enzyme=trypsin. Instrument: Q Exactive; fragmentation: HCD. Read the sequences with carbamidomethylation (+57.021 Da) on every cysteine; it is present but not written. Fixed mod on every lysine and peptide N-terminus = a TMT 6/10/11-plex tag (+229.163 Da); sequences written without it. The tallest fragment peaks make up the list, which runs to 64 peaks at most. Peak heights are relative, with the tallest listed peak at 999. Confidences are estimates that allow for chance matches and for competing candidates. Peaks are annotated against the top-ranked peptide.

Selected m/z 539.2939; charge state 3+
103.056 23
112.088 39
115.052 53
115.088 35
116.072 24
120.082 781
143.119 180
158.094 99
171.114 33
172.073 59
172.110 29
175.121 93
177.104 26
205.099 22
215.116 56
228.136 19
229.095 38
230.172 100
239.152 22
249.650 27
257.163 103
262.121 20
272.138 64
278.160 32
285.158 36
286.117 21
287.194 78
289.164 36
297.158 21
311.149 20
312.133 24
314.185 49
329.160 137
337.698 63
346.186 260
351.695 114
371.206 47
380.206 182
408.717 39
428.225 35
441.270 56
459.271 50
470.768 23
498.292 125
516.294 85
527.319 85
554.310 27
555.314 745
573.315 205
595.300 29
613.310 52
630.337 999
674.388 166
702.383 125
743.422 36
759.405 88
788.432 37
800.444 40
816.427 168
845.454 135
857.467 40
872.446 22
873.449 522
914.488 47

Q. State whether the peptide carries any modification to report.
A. Modifications to report: none.

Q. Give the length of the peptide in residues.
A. The peptide has 18 residues.

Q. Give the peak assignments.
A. 175.121 y1 +R | 289.164 y3 +GG | 346.186 y4 +G | 459.271 y5 +I | 516.294 y6 +G | 573.315 y7 +G | 630.337 y8 +G | 743.422 y9 +I | 800.444 y10 +G | 857.467 y11 +G | 914.488 y12 +G | 287.194 b1 +G | 441.270 b3 +PG | 498.292 b4 +G | 555.314 b5 +G | 702.383 b6 +F | 759.405 b7 +G | 816.427 b8 +G | 873.449 b9 +G | 158.094 y1-NH3 | 215.116 y2-NH3 | 272.138 y3-NH3 | 329.160 y4-NH3 | 613.310 y8-NH3 | 527.319 a5 | 674.388 a6 | 788.432 a8 | 845.454 a9 | 115.052 internal GG | 143.119 internal GI-CO | 171.114 internal GI | 172.073 internal GGG | 177.104 internal GF-CO | 205.099 internal GF | 228.136 internal GGI | 262.121 internal GGF | 285.158 internal GGGI | 112.088 Imm-R-NH3 | 120.082 Imm-F | 230.172 whole tag

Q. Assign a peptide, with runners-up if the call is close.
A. GPGGGFGGGIGGGIGGGR
Certainty: confident
Other candidates: nothing close

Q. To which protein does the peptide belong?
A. Keratin, type II cytoskeletal 1b (Krt77, Q6IFZ6, Mus musculus), residues 82 to 99.

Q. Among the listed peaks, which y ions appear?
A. y1, y3, y4, y5, y6, y7, y8, y9, y10, y11 and y12.

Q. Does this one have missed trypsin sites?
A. None were missed.

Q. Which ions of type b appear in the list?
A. b1, b3, b4, b5, b6, b7, b8 and b9.